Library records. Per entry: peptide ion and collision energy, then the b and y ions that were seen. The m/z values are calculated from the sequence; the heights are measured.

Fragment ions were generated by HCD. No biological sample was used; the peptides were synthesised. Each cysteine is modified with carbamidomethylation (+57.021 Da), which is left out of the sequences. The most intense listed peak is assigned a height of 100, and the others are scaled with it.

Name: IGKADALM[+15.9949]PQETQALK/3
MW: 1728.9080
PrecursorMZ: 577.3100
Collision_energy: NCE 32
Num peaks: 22
147.113 11 y1
171.113 3 b2
260.197 4 y2
278.658 1 b6^2
299.208 2 b3
331.234 4 y3
335.200 4 b7^2
370.245 3 b4
408.718 5 b8^2
409.224 2 y7^2
457.751 48 y8^2
459.293 3 y4
485.272 5 b5
531.268 5 y9^2
556.309 35 b6
560.340 12 y5
669.393 61 b7
689.383 22 y6
808.919 3 y15^2
816.428 13 b8
817.441 12 y7
914.494 100 y8

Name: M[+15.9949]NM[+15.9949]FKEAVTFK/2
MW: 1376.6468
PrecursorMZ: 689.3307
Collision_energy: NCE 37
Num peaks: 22
147.113 100 y1
262.086 52 b2
294.181 87 y2
395.229 62 y3
407.167 1 b6^2
409.121 28 b3
411.740 3 y7^2
442.686 4 b7^2
485.274 3 y8^2
494.297 16 y4
556.189 9 b4
558.792 7 y9^2
565.334 28 y5
615.813 4 y10^2
694.377 43 y6
813.327 5 b6
822.472 26 y7
884.364 10 b7
969.540 21 y8
983.432 4 b8
1084.480 2 b9
1116.576 2 y9

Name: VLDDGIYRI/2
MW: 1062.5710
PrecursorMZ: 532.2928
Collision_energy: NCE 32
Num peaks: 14
132.102 1 y1
213.160 17 b2
288.203 3 y2
328.187 3 b3
443.214 1 b4
451.266 10 y3
482.759 1 y8^2
500.235 1 b5
564.350 3 y4
621.372 33 y5
736.399 29 y6
851.426 100 y7
932.484 1 b8
964.510 22 y8

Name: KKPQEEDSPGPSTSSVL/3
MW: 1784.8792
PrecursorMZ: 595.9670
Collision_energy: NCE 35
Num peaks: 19
129.102 29 b2^2
132.102 100 y1
231.170 20 y2
257.197 19 b2
428.214 7 b7^2
471.730 8 b8^2
520.256 5 b9^2
548.767 56 b10^2
597.293 20 b11^2
640.810 25 b12^2
691.333 19 b13^2
734.849 11 b14^2
740.394 6 b6
778.365 24 b15^2
827.900 7 b16^2
855.421 7 b7
942.453 24 b8
1039.505 3 b9
1096.527 19 b10

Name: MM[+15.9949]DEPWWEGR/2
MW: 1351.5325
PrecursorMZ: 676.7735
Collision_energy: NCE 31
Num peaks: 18
175.119 5 y1
232.140 16 y2
279.083 18 b2
361.183 13 y3
367.174 1 y5^2
394.110 19 b3
415.701 5 y6^2
523.153 8 b4
547.262 16 y4
611.253 2 y9^2
620.205 1 b5
733.342 10 y5
806.285 1 b6
830.394 100 y6
959.437 16 y7
992.364 1 b7
1074.464 42 y8
1221.499 4 y9

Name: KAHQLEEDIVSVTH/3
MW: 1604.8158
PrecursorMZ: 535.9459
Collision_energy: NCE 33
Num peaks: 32
129.066 1 y2^2
156.077 100 y1
169.103 1 b3^2
200.139 3 b2
222.116 1 y4^2
233.132 5 b4^2
257.124 80 y2
271.650 4 y5^2
289.674 8 b5^2
328.192 2 y6^2
337.198 13 b3
354.195 18 b6^2
356.193 15 y3
418.717 12 b7^2
443.225 64 y4
465.257 12 b4
476.230 66 b8^2
532.772 7 b9^2
542.293 47 y5
578.341 10 b5
582.306 1 b10^2
625.822 1 b11^2
655.377 6 y6
703.849 1 y12^2
707.383 7 b6
770.404 5 y7
836.426 4 b7
899.447 3 y8
951.453 32 b8
1028.490 1 y9
1064.537 7 b9
1163.605 1 b10

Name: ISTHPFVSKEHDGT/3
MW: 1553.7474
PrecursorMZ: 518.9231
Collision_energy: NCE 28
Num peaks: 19
120.066 6 y1
201.123 10 b2
429.173 4 y4
435.229 2 b8^2
439.230 5 b4
510.243 10 y9^2
558.215 3 y5
558.770 27 y10^2
627.299 13 y11^2
677.823 19 y12^2
683.351 7 b6
686.310 4 y6
689.841 4 b12^2
718.352 3 b13^2
721.339 100 y13^2
773.342 13 y7
872.411 5 y8
1019.479 3 y9
1116.532 30 y10

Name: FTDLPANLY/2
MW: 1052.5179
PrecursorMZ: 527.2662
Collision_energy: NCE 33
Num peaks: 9
182.081 100 y1
249.123 10 b2
295.165 18 y2
364.150 44 b3
477.234 19 b4
574.287 7 b5
577.298 11 y5
759.367 20 b7
872.451 7 b8

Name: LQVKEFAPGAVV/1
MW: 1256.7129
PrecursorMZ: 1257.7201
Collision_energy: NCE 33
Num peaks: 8
242.150 100 b2
341.218 33 b3
442.266 23 y5
513.303 7 y6
598.356 31 b5
745.424 25 b6
816.461 32 b7
1140.641 8 b11

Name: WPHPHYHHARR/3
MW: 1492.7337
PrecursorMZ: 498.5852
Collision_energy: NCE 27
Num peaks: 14
175.119 6 y1
270.162 5 y4^2
284.139 7 b2
338.691 1 y5^2
402.257 2 y3
420.223 4 y6^2
421.198 8 b3
488.752 19 y7^2
537.279 100 y8^2
539.316 1 y4
605.808 42 y9^2
654.334 28 y10^2
660.318 1 b10^2
955.432 1 b7

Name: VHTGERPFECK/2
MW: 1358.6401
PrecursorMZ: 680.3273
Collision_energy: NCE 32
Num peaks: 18
147.113 6 y1
237.135 100 b2
307.143 24 y2
338.182 16 b3
436.186 3 y3
524.246 2 b5
527.259 2 b9^2
562.264 7 y9^2
607.275 9 b10^2
630.793 48 y10^2
836.408 5 y6
924.469 3 b8
965.451 2 y7
1022.472 31 y8
1053.511 12 b9
1123.520 86 y9
1213.542 2 b10
1260.579 2 y10

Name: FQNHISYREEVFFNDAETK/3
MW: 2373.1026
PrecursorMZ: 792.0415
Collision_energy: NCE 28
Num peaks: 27
147.113 24 y1
248.160 61 y2
276.134 48 b2
377.203 6 y3
390.177 15 b3
448.240 33 y4
527.236 19 b4
563.267 5 y5
640.320 23 b5
652.805 23 b10^2
677.310 15 y6
702.339 40 b11^2
727.352 9 b6
775.873 27 b12^2
824.378 32 y7
824.386 32 y13^2
849.407 9 b13^2
867.902 98 y14^2
924.444 65 y15^2
963.942 50 b15^2
971.447 24 y8
992.974 45 y16^2
999.461 20 b16^2
1049.995 100 y17^2
1063.982 64 b17^2
1070.515 18 y9
1114.506 7 b18^2